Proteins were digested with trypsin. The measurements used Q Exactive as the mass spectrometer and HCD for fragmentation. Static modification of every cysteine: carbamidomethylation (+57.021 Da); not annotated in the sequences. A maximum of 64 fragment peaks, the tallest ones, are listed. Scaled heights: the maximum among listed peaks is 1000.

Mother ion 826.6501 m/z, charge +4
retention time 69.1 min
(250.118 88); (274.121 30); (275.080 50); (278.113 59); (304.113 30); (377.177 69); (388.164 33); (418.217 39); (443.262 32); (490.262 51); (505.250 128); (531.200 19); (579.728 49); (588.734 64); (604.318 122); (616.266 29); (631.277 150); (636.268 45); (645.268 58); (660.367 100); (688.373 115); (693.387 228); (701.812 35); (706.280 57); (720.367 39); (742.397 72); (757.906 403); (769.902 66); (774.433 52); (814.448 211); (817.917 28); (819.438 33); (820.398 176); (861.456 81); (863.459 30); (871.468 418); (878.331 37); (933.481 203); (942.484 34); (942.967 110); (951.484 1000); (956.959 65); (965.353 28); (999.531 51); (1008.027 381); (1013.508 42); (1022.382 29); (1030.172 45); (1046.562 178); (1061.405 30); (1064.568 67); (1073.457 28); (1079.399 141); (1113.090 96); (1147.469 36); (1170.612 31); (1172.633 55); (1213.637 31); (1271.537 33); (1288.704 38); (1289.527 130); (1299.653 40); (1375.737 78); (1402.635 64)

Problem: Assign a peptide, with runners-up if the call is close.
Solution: TDSCK[GG]GDSGGPLICNIEGRPTLSGIVSWGR [almost certain, 99%]

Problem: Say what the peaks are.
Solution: 418.217: y3, 505.250: y4, 604.318: y5, 774.433: y7, 861.456: y8, 1172.633: y11, 693.387: y13²⁺, 757.906: y14²⁺, 814.448: y15²⁺, 871.468: y16²⁺, 951.484: y17²⁺, 1008.027: y18²⁺, 1064.568: y19²⁺, 1113.090: y20²⁺, 742.397: y20³⁺, 1213.637: y23²⁺, 1299.653: y25²⁺, 304.113: b3, 706.280: b5, 878.331: b7, 965.353: b8, 1022.382: b9, 1079.399: b10, 588.734: b11²⁺, 1289.527: b12, 645.268: b12²⁺, 1402.635: b13, 701.812: b13²⁺, 942.484: y17-H2O²⁺, 942.967: y17-NH3²⁺, 1061.405: b10-H2O, 531.200: b10-H2O²⁺, 579.728: b11-H2O²⁺, 1271.537: b12-H2O, 636.268: b12-H2O²⁺, 274.121: internal IC, 275.080: internal CN, 388.164: internal ICN

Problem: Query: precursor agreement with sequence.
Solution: The theoretical m/z is 826.6516, which gives an error of -1.8 ppm.

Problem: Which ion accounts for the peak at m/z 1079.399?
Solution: You are looking at b10 at m/z 1079.399, which corresponds to the first 10 residues (TDSCKGDSGG), charge 1+.

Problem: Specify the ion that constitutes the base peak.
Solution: m/z 951.484 represents y17²⁺, namely the last 17 residues (CNIEGRPTLSGIVSWGR), charge 2+.

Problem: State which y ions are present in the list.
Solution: y3, y4, y5, y7, y8, y11, y13, y14, y15, y16, y17, y18, y19, y20, y23 and y25.